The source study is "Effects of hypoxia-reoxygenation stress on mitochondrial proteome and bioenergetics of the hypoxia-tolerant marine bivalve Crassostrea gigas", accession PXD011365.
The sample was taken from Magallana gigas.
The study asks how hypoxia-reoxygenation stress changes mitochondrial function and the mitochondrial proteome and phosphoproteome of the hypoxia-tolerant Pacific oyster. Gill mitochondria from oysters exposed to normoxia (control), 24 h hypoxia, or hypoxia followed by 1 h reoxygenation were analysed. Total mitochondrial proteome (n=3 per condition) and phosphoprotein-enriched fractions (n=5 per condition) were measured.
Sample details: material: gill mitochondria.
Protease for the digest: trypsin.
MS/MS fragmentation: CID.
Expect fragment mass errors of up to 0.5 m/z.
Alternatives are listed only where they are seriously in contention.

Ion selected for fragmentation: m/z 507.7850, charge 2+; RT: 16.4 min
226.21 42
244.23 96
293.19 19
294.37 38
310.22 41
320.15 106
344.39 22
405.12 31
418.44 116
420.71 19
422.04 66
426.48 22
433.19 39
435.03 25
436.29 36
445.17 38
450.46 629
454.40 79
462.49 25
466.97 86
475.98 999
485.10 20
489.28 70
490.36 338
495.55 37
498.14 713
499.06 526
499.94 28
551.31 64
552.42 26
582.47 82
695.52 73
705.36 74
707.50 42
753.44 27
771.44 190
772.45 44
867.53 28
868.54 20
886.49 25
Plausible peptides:
* DGM(+15.99)IKPLPK: very high, 99%
Modified residues: oxidation on M3; Formula: C45H79N11O13S; Precursor mass error: -2.5 ppm; Matched intensity: 29%; Bonds covered: 6 of 8; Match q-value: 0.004; Measured neutral mass: 1013.555 Da
Annotated peaks: 244.23 is y2 | 454.40 is y4 | 582.47 is y5 | 695.52 is y6 | 450.46 is y8^2 | 320.15 is b3 | 433.19 is b4 | 771.44 is b7 | 868.54 is b8 | 226.21 is y2-H2O | 753.44 is b7-H2O | 772.45 is b7+i